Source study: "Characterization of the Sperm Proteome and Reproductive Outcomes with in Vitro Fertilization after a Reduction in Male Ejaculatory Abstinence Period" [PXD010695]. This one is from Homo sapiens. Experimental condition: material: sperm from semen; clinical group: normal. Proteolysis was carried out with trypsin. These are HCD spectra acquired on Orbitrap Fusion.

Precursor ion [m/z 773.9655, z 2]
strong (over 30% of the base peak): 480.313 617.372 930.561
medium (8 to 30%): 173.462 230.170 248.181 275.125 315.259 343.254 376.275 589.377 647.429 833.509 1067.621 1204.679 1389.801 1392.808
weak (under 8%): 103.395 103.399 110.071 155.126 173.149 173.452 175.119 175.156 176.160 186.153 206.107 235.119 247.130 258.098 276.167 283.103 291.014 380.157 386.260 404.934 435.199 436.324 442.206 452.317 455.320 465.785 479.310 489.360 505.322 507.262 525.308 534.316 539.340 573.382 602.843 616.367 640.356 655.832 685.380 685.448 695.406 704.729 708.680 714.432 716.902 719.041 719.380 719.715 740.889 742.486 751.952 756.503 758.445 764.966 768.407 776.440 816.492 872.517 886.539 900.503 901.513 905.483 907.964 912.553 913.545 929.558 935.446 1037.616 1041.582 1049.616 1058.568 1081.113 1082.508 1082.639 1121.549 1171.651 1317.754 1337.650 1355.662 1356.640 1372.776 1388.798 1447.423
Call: [+229.1629]-IHHPWGTIK[+229.1629]
How sure: 0.99
Alternatives: nothing close
Monoisotopic mass: 1545.9186 Da
Error: -1.4 ppm
Bonds covered: 7 of 8
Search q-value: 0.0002
Protein match: E3 ubiquitin-protein ligase TRIM36 (TRIM36, Q9NQ86)
Residues: 185-193
Organism: Homo sapiens
Neutral mass: 1545.916 Da
Order taken from the database: G6-T7
Matched peaks: 376.28 y1; 489.36 y2; 647.43 y4; 833.51 y5; 930.56 y6; 465.79 y6(2+); 1067.62 y7; 534.32 y7(2+); 1204.68 y8; 602.84 y8(2+); 343.25 b1; 480.31 b2; 617.37 b3; 714.43 b4; 900.50 b5; 1058.57 b7; 1171.65 b8; 573.38 y3-NH3; 912.55 y6-H2O; 1049.62 y7-H2O; 525.31 y7-H2O(2+); 315.26 a1; 452.32 a2; 589.38 a3; 764.97 precursor-H2O(2+); 235.12 int HP; 247.13 int HH-CO; 275.13 int HH; 442.21 int PWGT; 110.07 immonium H; 230.17 tag ion